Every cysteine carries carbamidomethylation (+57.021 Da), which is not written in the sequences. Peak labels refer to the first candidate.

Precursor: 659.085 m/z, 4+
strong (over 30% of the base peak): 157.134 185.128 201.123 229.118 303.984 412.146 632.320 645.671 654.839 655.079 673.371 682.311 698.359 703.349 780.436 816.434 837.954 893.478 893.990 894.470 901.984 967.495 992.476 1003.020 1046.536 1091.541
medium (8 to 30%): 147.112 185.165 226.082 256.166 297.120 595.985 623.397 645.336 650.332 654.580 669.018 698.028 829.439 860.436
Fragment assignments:
  147.11 y1
  201.12 internal-IS
  226.08 b2-NH3
  229.12 internal-DI
  297.12 b3-NH3
  412.15 b4-NH3
  645.34 y16+++
  645.67 y16+++ isotope
  654.58 p-H2O++++
  654.84 p-NH3++++
  669.02 y17+++
  673.37 y11++
  682.31 b7-H2O
  698.03 y18+++
  698.36 y18+++ isotope
  780.44 y13++
  829.44 y14-NH3++
  837.95 y14++
  893.48 y15-NH3++
  901.98 y15++
  967.50 y16++
  1003.02 y17++
  1046.54 y18++
Shortlist:
  QNADISAMQDTINKLENELRTTK [probable]
Mods: none
Formula: C108H185N33O41S
Cleavages seen: 8 of 22
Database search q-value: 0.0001
Neutral mass: 2632.311 Da
Residues whose order the peaks leave open: Q1-I5, T11-I12, N13-T22

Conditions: Sample from Bos taurus. The study asks how a high versus moderate plane of nutrition from 2 to 12 weeks of age affects the proteome of the hypothalamic arcuate nucleus in dairy bull calves, in the context of earlier reproductive development. Arcuate nucleus tissue was collected at 12 weeks of age from calves in both diet groups and analysed by label-free proteomics, alongside miRNA and mRNA sequencing. Experimental condition: material: hypothalamic arcuate nucleus. Protein digestion was performed with trypsin. Spectra were recorded on Q Exactive HF using HCD fragmentation.